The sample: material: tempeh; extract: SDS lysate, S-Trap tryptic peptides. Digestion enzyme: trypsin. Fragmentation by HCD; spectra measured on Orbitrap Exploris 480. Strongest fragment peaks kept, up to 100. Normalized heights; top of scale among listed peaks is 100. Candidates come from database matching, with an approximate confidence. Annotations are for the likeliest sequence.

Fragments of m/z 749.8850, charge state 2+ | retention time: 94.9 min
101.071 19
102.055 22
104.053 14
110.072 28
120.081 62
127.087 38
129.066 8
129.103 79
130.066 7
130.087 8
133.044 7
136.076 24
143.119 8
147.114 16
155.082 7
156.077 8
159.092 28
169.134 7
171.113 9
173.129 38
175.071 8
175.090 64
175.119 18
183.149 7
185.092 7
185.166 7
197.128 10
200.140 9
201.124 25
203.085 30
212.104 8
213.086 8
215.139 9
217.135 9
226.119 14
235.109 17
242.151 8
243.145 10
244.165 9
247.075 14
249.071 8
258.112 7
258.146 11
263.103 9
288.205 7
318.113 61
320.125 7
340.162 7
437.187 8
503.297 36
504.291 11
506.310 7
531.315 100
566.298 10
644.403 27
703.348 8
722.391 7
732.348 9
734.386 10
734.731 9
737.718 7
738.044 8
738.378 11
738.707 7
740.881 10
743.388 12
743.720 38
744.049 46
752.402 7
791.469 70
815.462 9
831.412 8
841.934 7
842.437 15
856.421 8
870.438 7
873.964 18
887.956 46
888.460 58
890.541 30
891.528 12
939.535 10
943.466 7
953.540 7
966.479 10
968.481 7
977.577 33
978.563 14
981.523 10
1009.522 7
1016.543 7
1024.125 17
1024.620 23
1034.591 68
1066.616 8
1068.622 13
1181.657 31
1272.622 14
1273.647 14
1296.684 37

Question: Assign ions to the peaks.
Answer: y1 = 147.11, y5 = 531.32, y6 = 644.40, y7 = 791.47, y8 = 890.54, y9 = 977.58, y10 = 1034.59, y11 = 1181.66, y12 = 1296.68, b2 = 203.09, b3 = 318.11, y1-H2O = 129.10, y1-NH3 = 130.09, a2 = 175.09, parent-H2O++ = 740.88, int. DFG = 320.13, imm. M = 104.05, imm. F = 120.08

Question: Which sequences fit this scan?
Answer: AMDFGSVFLPSTVK
Confidence: 99%
Other candidates: -

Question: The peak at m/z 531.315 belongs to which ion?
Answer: Assignment for m/z 531.315: y5, i.e. the last 5 residues (PSTVK), charge 1+.

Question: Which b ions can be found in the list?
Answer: b2 and b3.